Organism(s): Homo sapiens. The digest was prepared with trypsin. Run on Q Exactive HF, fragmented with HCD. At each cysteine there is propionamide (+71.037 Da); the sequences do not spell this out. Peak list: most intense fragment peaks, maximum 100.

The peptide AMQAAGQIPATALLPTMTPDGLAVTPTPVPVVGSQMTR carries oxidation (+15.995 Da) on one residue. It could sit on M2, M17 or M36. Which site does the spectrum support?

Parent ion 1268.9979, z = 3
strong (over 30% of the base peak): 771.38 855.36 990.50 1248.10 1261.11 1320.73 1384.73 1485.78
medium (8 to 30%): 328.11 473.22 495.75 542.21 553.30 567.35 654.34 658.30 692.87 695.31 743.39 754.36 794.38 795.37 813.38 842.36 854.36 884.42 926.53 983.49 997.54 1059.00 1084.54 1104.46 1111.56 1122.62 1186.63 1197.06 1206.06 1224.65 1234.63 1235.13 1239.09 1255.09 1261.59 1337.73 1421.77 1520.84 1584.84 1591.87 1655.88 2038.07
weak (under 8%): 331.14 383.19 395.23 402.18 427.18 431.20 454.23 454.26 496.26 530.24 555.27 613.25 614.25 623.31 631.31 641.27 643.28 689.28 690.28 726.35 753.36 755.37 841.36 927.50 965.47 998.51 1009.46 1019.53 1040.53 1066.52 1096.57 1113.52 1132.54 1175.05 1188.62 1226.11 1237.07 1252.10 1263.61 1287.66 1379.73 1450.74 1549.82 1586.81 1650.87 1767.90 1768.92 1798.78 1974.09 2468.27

y9 at 990.50, y13 at 1384.73 and y14 at 1485.78 can be matched with the modification on M36, but not with it on M17. Supporting ion data: b8 at 771.38, y13 at 1384.73 and y14 at 1485.78. Fit: M36, not M2. It sits on M36: AMQAAGQIPATALLPTMTPDGLAVTPTPVPVVGSQM(ox)TR.

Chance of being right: 0.99
Peak assignments: 695.31: y6, 794.38: y7, 990.50: y9, 495.75: y9^2, 1186.63: y11, 1287.66: y12, 1384.73: y13, 692.87: y13^2, 1485.78: y14, 743.39: y14^2, 1584.84: y15, 1655.88: y16, 2038.07: y20, 1019.53: y20^2, 2468.27: y24, 1234.63: y24^2, 331.14: b3, 402.18: b4, 473.22: b5, 530.24: b6, 658.30: b7, 771.38: b8, 1040.53: b11, 1111.56: b12, 1224.65: b13, 1337.73: b14, 1767.90: b18, 1122.62: y11-CH4SO, 1320.73: y13-CH4SO, 1421.77: y14-CH4SO, 1520.84: y15-CH4SO, 1226.11: y24-NH3^2, 641.27: b7-NH3, 753.36: b8-H2O, 754.36: b8-NH3, 383.19: int PDGL, 395.23: int PTPV, 431.20: int PTMT, 454.23: int PDGLA, 454.26: int PATAL, 553.30: int PDGLAV, 567.35: int PATALL, 643.28: int PTMTPD, 1235.13: y24^2 13C, 1768.92: b18 13C